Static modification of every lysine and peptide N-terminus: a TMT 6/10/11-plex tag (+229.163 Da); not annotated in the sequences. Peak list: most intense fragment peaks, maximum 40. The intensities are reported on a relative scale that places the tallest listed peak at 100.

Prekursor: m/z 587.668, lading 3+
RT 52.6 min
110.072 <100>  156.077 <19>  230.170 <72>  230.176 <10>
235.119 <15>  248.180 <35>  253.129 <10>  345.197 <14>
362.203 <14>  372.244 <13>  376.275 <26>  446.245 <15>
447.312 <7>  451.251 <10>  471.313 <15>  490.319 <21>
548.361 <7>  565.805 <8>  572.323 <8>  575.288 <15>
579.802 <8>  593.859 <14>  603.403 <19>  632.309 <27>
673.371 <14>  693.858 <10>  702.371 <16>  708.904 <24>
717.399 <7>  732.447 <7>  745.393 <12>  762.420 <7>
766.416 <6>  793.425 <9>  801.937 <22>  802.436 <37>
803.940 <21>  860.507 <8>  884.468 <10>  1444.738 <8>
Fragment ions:
376.275	y1
490.319	y2
603.403	y3
732.447	y4
860.507	y5
593.859	y8++
708.904	y10++
345.197	b1
446.245	b2
575.288	b3
632.309	b4
745.393	b5
451.251	b6++
579.802	b8++
884.468	b6-NH3
717.399	a5
230.170	whole tag
Call: DTEGLRQELNK
ID confidence: very strong, 99%
Modified residues: only the fixed ones
Elemental formula: C69[13C]8H131N19[15N]2O25
Calculated monoisotopic mass: 1759.9834 Da
Matched intensity: 43%
Bonds covered: 10 of 10
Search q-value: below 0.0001
Protein's organism: Equus caballus
Order not fixed by the main ion series: none

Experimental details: This one is from Equus caballus. Sample conditions: strain: Thoroughbred; material: gluteus medius muscle; mixed groups: 5 RER-susceptible and 5 control horses in one TMT11 multiplex. Cleaved with trypsin. These spectra were measured on Q Exactive HF.